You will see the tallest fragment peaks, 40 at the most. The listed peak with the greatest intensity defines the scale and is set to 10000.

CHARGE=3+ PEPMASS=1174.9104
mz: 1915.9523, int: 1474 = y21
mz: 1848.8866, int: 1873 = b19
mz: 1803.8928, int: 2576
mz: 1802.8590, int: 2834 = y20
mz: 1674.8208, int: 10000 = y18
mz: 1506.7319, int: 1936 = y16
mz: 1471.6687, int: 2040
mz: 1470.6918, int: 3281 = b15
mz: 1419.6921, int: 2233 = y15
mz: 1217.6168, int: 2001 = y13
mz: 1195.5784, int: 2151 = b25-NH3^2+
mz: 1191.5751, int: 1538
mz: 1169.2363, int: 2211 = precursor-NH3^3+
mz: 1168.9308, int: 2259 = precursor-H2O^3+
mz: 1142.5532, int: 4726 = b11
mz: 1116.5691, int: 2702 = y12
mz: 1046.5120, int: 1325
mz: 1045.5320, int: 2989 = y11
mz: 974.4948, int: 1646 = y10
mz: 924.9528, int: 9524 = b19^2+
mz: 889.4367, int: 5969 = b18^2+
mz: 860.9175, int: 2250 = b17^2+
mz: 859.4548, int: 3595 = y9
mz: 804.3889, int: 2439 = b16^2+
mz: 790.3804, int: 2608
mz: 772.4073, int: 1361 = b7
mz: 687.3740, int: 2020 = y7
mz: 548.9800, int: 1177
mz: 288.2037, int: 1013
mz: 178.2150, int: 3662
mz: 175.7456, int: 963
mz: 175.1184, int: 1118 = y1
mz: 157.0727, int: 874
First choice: NVLSDSRPAMAPGSSHLGAPASTTTAADATPSGSLAR
Confidence in the match: 0.90
Also possible: none close
Formula: C145H240N46O54S | Calculated mass: 3521.7169 Da | Mass error: -2.1 ppm | Share of listed intensity explained: 80% | Bond coverage: 16 of 36 | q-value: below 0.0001 | From protein: Coronin-1B (CORO1B, Q9BR76) | Residues: 410-446 | Taxon: Homo sapiens | Measured neutral mass: 3521.709 Da | Order taken from the database: N1-R7, P8-A11, P12-S15, P20-A21, A29-T30, P31-A36

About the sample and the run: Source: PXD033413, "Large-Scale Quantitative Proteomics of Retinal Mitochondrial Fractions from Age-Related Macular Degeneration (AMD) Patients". Sample origin: Homo sapiens. Recorded for this sample: material: retinal pigment epithelium, organelle-enriched fraction; clinical group: early AMD (Minnesota Grading System stage 2). Proteins were proteolysed with trypsin. The mass spectrometer used for acquisition was Orbitrap Fusion Lumos.